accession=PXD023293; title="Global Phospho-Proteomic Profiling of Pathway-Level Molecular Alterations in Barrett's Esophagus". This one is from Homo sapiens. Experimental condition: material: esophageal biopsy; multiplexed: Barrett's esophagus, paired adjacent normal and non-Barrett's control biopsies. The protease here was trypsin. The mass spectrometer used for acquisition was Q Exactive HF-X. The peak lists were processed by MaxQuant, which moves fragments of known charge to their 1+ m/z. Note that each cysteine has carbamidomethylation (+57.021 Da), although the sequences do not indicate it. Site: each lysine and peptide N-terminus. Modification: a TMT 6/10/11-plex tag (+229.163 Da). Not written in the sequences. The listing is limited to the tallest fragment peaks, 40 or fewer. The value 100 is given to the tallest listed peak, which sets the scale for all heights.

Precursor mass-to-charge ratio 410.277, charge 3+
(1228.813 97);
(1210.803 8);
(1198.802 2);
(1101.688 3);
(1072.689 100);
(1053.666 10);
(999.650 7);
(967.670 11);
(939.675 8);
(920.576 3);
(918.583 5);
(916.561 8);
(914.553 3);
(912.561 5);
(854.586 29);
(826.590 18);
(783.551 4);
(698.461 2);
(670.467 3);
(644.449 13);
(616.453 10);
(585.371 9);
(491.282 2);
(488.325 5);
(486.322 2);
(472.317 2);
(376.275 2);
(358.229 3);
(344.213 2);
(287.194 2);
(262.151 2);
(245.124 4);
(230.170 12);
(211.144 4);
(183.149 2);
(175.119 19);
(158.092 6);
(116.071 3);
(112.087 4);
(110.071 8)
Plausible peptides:
  GKPLISR	99%
Modified residues: only the fixed ones
Elemental formula: C50[13C]8H103N13[15N]2O13
Bond coverage: 5 of 6
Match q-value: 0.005
Protein: AP-1 complex subunit mu-2 (AP1M2, Q9Y6Q5)
Taxon: Homo sapiens
Observed mass: 1227.809 Da
Matched peaks:
| m/z | ion |
|---|---|
| 112.087 | Imm-R-NH3 |
| 158.092 | y1-NH3 |
| 175.119 | y1 |
| 230.170 | tag ion |
| 245.124 | y2-NH3 |
| 262.151 | y2 |
| 287.194 | b1 |
| 585.371 | y5 |
| 616.453 | a2 |
| 644.449 | b2 |
| 826.590 | a4 |
| 854.586 | b4 |
| 939.675 | a5 |
| 967.670 | b5 |
| 1228.813 | prec |